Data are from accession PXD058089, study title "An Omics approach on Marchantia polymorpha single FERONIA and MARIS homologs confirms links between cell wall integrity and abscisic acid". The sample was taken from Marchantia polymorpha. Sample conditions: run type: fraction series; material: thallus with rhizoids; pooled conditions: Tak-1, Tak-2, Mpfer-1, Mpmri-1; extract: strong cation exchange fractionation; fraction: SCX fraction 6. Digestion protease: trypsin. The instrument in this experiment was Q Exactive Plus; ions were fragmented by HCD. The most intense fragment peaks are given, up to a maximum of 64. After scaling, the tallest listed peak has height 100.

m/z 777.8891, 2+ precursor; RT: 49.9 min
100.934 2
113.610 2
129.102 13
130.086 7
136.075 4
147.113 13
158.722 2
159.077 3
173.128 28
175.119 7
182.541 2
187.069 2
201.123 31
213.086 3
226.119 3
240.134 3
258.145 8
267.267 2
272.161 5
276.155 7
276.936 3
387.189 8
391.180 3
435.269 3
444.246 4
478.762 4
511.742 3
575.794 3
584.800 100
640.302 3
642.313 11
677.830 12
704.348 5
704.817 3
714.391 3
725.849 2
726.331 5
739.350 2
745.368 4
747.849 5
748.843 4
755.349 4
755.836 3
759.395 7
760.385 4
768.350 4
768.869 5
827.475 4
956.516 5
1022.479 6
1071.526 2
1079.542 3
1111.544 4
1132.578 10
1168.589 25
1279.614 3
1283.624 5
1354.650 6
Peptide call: SLADPDELRNPAEK
Assignment confidence: 0.99
Modified residues: none; Calculated mass: 1553.7686 Da; Mass error: -3.2 ppm; Share of listed intensity explained: 73%; Protein match: Pyruvate dehydrogenase E1 component subunit alpha (AXG93_1052s1020, A0A176VU04); Residues: 333-346; Cleavage: one end was not made by the enzyme; Order taken from the database: S1-L2, R9-N10, P11-A12
Fragment matches:
100.934 2 ?
113.610 2 ?
129.102 13 y1-H2O
130.086 7 y1-NH3
136.075 4 ?
147.113 13 y1
158.722 2 ?
159.077 3 ?
173.128 28 a2
175.119 7 ?
182.541 2 ?
187.069 2 ?
201.123 31 b2
213.086 3 int DP
226.119 3 ?
240.134 3 ?
258.145 8 y2-H2O
267.267 2 ?
272.161 5 b3
276.155 7 y2
276.936 3 ?
387.189 8 b4
391.180 3 ?
435.269 3 ?
444.246 4 y4
478.762 4 y8(2+)
511.742 3 ?
575.794 3 y10-H2O(2+)
584.800 100 y10(2+)
640.302 3 ?
642.313 11 y11(2+)
677.830 12 y12(2+)
704.348 5 ?
704.817 3 ?
714.391 3 y6
725.849 2 y13-NH3(2+)
726.331 5 ?
739.350 2 ?
745.368 4 ?
747.849 5 ?
748.843 4 ?
755.349 4 ?
755.836 3 ?
759.395 7 ?
760.385 4 ?
768.350 4 ?
768.869 5 ?
827.475 4 y7
956.516 5 y8
1022.479 6 ?
1071.526 2 y9
1079.542 3 ?
1111.544 4 b10
1132.578 10 ?
1168.589 25 y10
1279.614 3 b12
1283.624 5 y11
1354.650 6 y12